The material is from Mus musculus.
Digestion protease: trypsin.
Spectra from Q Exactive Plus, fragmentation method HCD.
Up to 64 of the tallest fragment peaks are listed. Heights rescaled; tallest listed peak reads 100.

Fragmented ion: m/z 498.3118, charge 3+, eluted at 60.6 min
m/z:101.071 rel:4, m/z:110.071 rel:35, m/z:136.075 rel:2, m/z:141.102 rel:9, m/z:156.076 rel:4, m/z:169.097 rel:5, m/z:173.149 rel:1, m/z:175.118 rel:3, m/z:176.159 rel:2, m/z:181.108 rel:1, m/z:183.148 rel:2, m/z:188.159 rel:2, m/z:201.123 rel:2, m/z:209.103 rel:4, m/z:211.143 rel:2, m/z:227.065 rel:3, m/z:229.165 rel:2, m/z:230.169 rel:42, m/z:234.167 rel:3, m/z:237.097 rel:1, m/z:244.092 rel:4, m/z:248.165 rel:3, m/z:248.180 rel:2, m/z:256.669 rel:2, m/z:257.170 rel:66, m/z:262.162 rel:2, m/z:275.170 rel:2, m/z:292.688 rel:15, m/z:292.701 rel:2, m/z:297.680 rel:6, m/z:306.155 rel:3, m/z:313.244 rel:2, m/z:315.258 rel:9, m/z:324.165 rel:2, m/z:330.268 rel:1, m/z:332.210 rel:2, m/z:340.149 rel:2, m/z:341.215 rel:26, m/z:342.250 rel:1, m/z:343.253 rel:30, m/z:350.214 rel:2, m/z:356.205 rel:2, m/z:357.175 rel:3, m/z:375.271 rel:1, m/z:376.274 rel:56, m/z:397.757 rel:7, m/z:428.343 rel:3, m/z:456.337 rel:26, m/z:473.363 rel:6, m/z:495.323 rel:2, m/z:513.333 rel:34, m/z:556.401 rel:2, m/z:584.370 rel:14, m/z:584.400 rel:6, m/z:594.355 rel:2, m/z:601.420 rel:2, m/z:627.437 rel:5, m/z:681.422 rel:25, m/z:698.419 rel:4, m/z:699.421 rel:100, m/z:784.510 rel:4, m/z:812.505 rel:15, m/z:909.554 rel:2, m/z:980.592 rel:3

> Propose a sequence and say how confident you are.
[TMT6plex]-LLQDLPAHK[TMT6plex] - near certain

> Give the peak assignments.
{"immonium Q": 101.071, "immonium H": 110.071, "internal PA-CO": 141.102, "internal PA": 169.097, "internal AH-CO": 181.108, "internal LP-CO": 183.148, "internal AH": 209.103, "internal LP": 211.143, "whole tag": 230.169, "internal QD": 244.092, "y2²⁺": 257.170, "y3²⁺": 292.688, "internal PAH": 306.155, "a1": 315.258, "y4²⁺": 341.215, "b1": 343.253, "internal LQD": 357.175, "y1": 376.274, "y5²⁺": 397.757, "a2": 428.343, "b2": 456.337, "y2-H2O": 495.323, "y2": 513.333, "a3": 556.401, "y3": 584.370, "b3": 584.400, "y4": 681.422, "b4": 699.421, "a5": 784.510, "b5": 812.505, "b6": 909.554, "b7": 980.592}